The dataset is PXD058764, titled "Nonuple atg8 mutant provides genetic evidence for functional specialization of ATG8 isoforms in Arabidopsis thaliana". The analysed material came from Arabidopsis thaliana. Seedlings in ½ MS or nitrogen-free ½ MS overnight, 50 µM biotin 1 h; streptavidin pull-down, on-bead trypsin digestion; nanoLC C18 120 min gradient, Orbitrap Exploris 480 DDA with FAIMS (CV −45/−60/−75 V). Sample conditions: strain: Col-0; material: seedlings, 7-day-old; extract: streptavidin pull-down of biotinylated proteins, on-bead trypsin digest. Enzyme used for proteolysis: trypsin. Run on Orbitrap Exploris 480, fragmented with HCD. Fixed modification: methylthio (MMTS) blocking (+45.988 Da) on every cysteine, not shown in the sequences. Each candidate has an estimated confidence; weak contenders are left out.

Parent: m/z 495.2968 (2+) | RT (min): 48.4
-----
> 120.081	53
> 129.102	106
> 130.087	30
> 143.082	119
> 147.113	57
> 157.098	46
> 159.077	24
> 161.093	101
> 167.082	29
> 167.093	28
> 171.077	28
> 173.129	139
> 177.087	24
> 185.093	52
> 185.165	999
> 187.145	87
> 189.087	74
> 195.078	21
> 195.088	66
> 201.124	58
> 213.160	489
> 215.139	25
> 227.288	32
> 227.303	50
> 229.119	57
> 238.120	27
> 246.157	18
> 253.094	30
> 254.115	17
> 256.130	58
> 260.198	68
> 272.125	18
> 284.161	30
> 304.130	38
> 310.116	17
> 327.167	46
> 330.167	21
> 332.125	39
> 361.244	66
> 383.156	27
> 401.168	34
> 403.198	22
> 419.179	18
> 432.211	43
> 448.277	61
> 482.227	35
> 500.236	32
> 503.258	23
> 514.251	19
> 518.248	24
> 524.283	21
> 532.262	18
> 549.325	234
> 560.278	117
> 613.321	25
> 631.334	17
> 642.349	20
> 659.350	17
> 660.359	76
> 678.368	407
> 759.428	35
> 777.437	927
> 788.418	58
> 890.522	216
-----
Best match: VLVETSTLK (almost certain, 99%)
Formula: C44H80N10O15; Error: -1.4 ppm; Backbone bonds with an ion: 8 of 8; Stretches of unproven order: none
Annotation:
-----
> 120.081	53 "unassigned"
> 129.102	106 "y1-H2O"
> 130.087	30 "y1-NH3"
> 143.082	119 "unassigned"
> 147.113	57 "y1"
> 157.098	46 "unassigned"
> 159.077	24 "unassigned"
> 161.093	101 "int. TS-CO"
> 167.082	29 "unassigned"
> 167.093	28 "unassigned"
> 171.077	28 "int. TS-H2O"
> 173.129	139 "unassigned"
> 177.087	24 "unassigned"
> 185.093	52 "unassigned"
> 185.165	999 "a2"
> 187.145	87 "int. TL-CO"
> 189.087	74 "int. TS"
> 195.078	21 "unassigned"
> 195.088	66 "unassigned"
> 201.124	58 "int. VE-CO"
> 213.160	489 "b2"
> 215.139	25 "int. TL"
> 227.288	32 "unassigned"
> 227.303	50 "unassigned"
> 229.119	57 "int. VE"
> 238.120	27 "unassigned"
> 246.157	18 "unassigned"
> 253.094	30 "unassigned"
> 254.115	17 "unassigned"
> 256.130	58 "unassigned"
> 260.198	68 "y2"
> 272.125	18 "unassigned"
> 284.161	30 "unassigned"
> 304.130	38 "unassigned"
> 310.116	17 "unassigned"
> 327.167	46 "unassigned"
> 330.167	21 "int. VET"
> 332.125	39 "unassigned"
> 361.244	66 "y3"
> 383.156	27 "unassigned"
> 401.168	34 "unassigned"
> 403.198	22 "unassigned"
> 419.179	18 "int. ETST"
> 432.211	43 "unassigned"
> 448.277	61 "y4"
> 482.227	35 "unassigned"
> 500.236	32 "unassigned"
> 503.258	23 "unassigned"
> 514.251	19 "unassigned"
> 518.248	24 "unassigned"
> 524.283	21 "unassigned"
> 532.262	18 "unassigned"
> 549.325	234 "y5"
> 560.278	117 "unassigned"
> 613.321	25 "unassigned"
> 631.334	17 "unassigned"
> 642.349	20 "unassigned"
> 659.350	17 "unassigned"
> 660.359	76 "y6-H2O"
> 678.368	407 "y6"
> 759.428	35 "y7-H2O"
> 777.437	927 "y7"
> 788.418	58 "unassigned"
> 890.522	216 "y8"
-----